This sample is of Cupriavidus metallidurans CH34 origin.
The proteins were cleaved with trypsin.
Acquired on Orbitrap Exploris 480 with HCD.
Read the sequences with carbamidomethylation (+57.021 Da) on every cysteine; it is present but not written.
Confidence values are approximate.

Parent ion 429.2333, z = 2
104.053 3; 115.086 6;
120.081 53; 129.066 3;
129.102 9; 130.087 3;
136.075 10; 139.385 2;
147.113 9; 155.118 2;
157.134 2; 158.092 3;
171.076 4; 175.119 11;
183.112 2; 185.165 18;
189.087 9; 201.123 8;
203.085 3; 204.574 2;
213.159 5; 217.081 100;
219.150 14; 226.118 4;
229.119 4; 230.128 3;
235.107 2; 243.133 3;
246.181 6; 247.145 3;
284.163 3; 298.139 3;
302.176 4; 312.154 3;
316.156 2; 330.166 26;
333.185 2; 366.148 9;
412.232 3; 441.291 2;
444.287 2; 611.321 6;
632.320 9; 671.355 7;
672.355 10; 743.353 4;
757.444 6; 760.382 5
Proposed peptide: FVMAYVK
Conf.: 75%
Neutral mass: 856.452 Da
Ions assigned: immonium M at 104.05 | immonium F at 120.08 | y(1)-H2O at 129.10 | y(1)-NH3 at 130.09 | immonium Y at 136.08 | y(1) at 147.11 | a(2) at 219.15 | y(2) at 246.18 | b(2) at 247.15 | internal MAY at 366.15 | y(5) at 611.32